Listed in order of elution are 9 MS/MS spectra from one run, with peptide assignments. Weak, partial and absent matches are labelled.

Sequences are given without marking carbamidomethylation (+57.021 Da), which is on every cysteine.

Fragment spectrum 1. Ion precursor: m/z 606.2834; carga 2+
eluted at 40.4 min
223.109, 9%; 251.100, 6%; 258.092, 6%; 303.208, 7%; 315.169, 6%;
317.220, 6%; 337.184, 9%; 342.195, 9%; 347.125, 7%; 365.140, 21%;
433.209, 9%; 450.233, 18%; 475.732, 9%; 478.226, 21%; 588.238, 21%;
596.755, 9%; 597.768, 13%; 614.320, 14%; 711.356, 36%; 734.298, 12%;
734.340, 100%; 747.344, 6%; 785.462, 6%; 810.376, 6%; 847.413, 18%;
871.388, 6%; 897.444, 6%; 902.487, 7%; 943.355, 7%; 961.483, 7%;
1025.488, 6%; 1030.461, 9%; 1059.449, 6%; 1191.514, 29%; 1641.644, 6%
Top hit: YSNIPCCAVK (fairly confident, 90%)
Backbone bonds with an ion: 4 of 9
Measured neutral mass: 1210.552 Da
Assignments:
- 223.109: a2
- 251.100: b2
- 317.220: y3
- 365.140: b3
- 450.233: a4
- 478.226: b4
- 597.768: parent-NH3++
- 734.340: y6
- 847.413: y7
- 1030.461: y9-H2O

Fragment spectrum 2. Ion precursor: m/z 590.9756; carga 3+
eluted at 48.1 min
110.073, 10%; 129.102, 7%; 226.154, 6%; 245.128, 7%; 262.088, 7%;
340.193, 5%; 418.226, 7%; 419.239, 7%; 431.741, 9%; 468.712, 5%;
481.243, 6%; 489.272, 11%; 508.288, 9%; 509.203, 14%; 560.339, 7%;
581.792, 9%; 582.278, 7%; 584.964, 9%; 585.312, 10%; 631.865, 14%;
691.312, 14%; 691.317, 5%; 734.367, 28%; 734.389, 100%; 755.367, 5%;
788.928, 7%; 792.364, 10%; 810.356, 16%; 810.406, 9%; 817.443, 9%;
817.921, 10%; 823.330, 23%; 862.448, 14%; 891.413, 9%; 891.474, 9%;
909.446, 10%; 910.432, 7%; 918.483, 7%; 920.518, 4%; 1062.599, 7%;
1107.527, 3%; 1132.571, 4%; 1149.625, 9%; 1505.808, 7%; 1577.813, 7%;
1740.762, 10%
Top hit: HGAGADISTVKPELYGR (confident, 99%)
Backbone bonds with an ion: 9 of 16
Measured neutral mass: 1769.905 Da
Assignments:
- 110.073: imm(H)
- 226.154: int KP
- 431.741: y7++
- 508.288: y4
- 509.203: b6
- 584.964: parent-H2O+++
- 585.312: parent-NH3+++
- 631.865: y11++
- 691.317: b8-H2O
- 734.389: y6
- 788.928: y15++
- 792.364: b9-H2O
- 817.443: y16++
- 909.446: b10
- 1062.599: y9
- 1149.625: y10
- 1505.808: y14

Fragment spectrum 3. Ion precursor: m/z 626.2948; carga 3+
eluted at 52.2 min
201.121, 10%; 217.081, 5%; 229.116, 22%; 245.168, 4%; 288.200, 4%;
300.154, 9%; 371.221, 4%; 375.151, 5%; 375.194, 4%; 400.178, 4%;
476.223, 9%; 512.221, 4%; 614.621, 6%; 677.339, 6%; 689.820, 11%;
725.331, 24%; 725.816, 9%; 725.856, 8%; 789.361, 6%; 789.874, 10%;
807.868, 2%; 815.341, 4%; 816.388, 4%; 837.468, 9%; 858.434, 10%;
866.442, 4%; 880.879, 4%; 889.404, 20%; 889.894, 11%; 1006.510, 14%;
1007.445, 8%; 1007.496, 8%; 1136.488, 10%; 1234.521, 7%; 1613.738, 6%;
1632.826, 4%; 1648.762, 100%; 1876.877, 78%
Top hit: VEAQAEIEAERSEMER (fairly confident, 90%)
Backbone bonds with an ion: 7 of 15
Measured neutral mass: 1875.863 Da
Assignments:
- 201.121: a2
- 217.081: int SE
- 229.116: b2
- 300.154: b3
- 400.178: int EAQA
- 689.820: y11++
- 725.331: y12++
- 789.361: y13++
- 880.879: y15-NH3++
- 889.404: y15++
- 1007.445: y8
- 1136.488: y9
- 1648.762: y14

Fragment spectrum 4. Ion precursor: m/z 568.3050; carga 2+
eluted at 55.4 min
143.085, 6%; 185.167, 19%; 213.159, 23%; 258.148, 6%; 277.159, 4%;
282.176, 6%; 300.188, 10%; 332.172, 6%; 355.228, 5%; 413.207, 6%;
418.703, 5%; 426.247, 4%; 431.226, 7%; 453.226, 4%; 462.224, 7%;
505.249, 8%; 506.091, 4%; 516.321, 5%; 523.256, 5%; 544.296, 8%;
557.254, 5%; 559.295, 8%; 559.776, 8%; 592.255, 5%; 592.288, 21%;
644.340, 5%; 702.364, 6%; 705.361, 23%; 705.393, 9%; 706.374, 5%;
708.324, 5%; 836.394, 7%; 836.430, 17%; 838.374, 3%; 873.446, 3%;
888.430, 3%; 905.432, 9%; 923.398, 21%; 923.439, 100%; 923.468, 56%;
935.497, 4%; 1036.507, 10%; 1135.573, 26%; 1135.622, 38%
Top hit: VLSMLSTQEK (fairly confident, 90%)
Backbone bonds with an ion: 6 of 9
Measured neutral mass: 1134.595 Da
Assignments:
- 185.167: a2
- 213.159: b2
- 282.176: b3-H2O
- 300.188: b3
- 418.703: y7++
- 431.226: b4
- 453.226: y8-H2O++
- 462.224: y8++
- 505.249: y4
- 559.295: parent-H2O++
- 559.776: parent-NH3++
- 592.288: y5
- 705.361: y6
- 836.394: y7
- 905.432: y8-H2O
- 923.439: y8
- 1036.507: y9

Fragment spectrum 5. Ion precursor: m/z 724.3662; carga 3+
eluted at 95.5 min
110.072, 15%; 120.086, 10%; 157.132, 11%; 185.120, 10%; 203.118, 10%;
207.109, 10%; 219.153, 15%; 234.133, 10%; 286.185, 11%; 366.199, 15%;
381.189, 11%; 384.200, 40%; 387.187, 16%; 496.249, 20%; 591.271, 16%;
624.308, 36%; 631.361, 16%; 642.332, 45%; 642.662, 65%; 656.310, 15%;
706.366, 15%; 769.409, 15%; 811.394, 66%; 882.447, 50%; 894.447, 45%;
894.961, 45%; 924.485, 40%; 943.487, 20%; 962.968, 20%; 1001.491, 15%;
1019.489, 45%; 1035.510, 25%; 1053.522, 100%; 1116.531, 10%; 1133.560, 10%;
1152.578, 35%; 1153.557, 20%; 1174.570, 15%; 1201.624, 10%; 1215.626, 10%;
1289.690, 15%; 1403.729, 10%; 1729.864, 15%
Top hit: VFHGVDINHVELSEVSFSR (fairly confident, 90%)
Backbone bonds with an ion: 8 of 18
Measured neutral mass: 2170.077 Da
Assignments:
- 110.072: imm(H)
- 219.153: a2
- 366.199: b3-H2O
- 384.200: b3
- 496.249: y4
- 624.308: b11++
- 706.366: y6-H2O
- 811.394: y7
- 882.447: b8
- 894.447: y16++
- 924.485: y8
- 962.968: y17++
- 1001.491: b9-H2O
- 1019.489: b9
- 1035.510: y9-H2O
- 1053.522: y9
- 1152.578: y10

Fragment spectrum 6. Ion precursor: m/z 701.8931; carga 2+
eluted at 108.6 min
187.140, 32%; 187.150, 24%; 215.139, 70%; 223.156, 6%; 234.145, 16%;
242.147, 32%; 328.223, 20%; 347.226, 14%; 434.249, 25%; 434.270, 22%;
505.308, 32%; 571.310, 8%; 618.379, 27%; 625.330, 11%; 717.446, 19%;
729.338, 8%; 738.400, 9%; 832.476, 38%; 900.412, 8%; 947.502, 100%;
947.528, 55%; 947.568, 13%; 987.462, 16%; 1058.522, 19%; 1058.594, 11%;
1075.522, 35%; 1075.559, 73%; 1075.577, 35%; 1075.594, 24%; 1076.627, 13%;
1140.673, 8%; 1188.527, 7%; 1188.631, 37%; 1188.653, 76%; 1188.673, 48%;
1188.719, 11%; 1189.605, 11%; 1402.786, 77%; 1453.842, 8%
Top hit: TLIQDDVLASISK (confident, 99%)
Backbone bonds with an ion: 8 of 12
Measured neutral mass: 1401.772 Da
Assignments:
- 215.139: b2
- 234.145: y2
- 328.223: b3
- 347.226: y3
- 571.310: b5
- 618.379: y6
- 717.446: y7
- 832.476: y8
- 947.502: y9
- 1058.522: y10-NH3
- 1075.559: y10
- 1188.653: y11

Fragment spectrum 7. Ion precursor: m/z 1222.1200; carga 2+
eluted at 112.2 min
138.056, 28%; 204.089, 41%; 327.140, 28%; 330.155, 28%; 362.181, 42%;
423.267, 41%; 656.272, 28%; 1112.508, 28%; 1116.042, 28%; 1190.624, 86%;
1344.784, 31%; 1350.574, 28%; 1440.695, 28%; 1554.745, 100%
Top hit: ITIM(ox)ITSLNLGTGGNCDKDYIK (tentative, 60%) / other (tentative, 40%)
Measured neutral mass: 2442.225 Da
Assignments:
- 423.267: y3
- 1112.508: y9
- 1440.695: y13
- 1554.745: y14

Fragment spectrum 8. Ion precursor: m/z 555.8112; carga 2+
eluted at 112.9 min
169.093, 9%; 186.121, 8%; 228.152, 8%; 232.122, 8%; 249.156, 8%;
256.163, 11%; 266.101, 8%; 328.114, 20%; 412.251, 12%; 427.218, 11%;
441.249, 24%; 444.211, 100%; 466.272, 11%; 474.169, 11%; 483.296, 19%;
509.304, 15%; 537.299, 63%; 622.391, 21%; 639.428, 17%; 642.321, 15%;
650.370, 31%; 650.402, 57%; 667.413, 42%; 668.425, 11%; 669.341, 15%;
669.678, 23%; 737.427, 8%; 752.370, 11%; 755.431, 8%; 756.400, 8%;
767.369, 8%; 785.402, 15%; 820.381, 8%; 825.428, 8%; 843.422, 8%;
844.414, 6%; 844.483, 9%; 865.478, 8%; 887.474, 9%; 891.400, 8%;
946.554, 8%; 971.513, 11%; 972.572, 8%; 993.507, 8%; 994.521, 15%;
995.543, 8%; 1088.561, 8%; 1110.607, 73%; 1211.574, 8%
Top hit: AALANILPDNV (fairly confident, 90%)
Backbone bonds with an ion: 3 of 10
Measured neutral mass: 1109.608 Da
Assignments:
- 256.163: b3
- 441.249: b5
- 444.211: y4
- 537.299: b6-NH3
- 667.413: b7

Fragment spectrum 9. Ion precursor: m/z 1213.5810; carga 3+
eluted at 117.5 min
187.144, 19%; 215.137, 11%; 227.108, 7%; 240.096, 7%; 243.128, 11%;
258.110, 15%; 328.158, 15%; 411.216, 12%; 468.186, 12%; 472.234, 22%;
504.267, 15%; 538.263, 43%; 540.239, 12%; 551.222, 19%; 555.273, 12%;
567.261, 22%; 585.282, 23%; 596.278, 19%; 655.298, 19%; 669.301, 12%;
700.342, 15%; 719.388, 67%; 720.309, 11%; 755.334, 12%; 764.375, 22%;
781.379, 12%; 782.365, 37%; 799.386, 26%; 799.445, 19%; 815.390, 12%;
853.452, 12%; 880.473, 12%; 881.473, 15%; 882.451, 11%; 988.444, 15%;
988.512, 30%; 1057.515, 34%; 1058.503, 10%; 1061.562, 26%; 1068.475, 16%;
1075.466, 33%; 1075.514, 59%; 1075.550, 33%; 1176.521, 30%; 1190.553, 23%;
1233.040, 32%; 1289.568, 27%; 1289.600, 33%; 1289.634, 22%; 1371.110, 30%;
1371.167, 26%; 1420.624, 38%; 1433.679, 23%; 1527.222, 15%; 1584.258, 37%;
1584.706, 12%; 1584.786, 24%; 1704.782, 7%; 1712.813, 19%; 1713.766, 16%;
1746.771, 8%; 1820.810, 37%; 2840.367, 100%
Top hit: TLEQNNVVYLITDSLDGTNDSGVDSPGDSKSNQR (fairly confident, 90%)
Backbone bonds with an ion: 14 of 33
Measured neutral mass: 3637.721 Da
Assignments:
- 187.144: a2
- 215.137: b2
- 258.110: int EQ
- 472.234: b4
- 538.263: y10++
- 719.388: y6
- 781.379: b7-H2O
- 782.365: b7-NH3
- 799.386: b7
- 1057.515: y10-H2O
- 1058.503: y10-NH3
- 1068.475: y21++
- 1075.514: y10
- 1176.521: y23++
- 1190.553: y11
- 1233.040: y24++
- 1289.600: y12
- 1371.110: y26++
- 1433.679: y14
- 1527.222: y29++
- 1584.258: y30++
- 1712.813: y32++
- 1746.771: y17-NH3
- 1820.810: y18
- 2840.367: y27

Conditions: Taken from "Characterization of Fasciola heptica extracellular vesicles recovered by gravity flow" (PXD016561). Taxon: Fasciola hepatica. The study characterises the protein cargo of extracellular vesicles released in vitro by adult Fasciola hepatica and isolated by a gravity flow dialysis method, comparing it with vesicles from differential centrifugation, and tests their immunomodulatory effects on murine dendritic cells. The deposited data are a shotgun proteomics identification of the gravity-flow vesicles. Sample details: material: extracellular vesicles from excretory-secretory products; time: adult stage, 5 h culture; extract: gravity flow dialysis isolation. Cleaved with trypsin.